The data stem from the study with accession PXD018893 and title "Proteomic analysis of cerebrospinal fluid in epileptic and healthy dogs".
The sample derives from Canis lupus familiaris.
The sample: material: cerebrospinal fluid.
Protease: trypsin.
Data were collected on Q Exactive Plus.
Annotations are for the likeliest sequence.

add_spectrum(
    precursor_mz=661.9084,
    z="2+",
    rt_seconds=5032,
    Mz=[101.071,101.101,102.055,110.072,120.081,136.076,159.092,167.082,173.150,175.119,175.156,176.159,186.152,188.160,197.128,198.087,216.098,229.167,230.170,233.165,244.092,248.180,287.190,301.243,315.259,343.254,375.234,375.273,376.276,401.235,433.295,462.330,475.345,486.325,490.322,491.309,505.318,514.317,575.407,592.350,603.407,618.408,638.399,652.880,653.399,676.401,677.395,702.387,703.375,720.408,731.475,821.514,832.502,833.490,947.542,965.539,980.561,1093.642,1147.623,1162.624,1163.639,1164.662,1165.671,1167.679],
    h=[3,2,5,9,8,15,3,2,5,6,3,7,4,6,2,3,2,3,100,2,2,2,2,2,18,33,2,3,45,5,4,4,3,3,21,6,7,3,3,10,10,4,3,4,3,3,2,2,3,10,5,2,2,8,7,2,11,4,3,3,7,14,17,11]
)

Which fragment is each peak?
tag ion 230.170
y1 376.276
b1 343.254
b2 490.322
a1 315.259
y6 980.561
y4 720.408
y3 592.350
b3 603.407
immonium F 120.081
y5 833.490
b6 947.542
a2 462.330
a3 575.407
y4-17 703.375
immonium Q 101.071
p-17^2+ 653.399

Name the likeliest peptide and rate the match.
1. (tmt)-LFIQTDK(tmt) | highly likely, 90%
2. (tmt)-IFIQTDK(tmt) | less likely, 10%

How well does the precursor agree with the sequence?
The expected m/z is 661.9078, making the error +0.8 ppm.

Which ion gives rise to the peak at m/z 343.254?
m/z 343.254 is identified as b1, representing the first residue (L), charge 1+.

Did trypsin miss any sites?
There are none.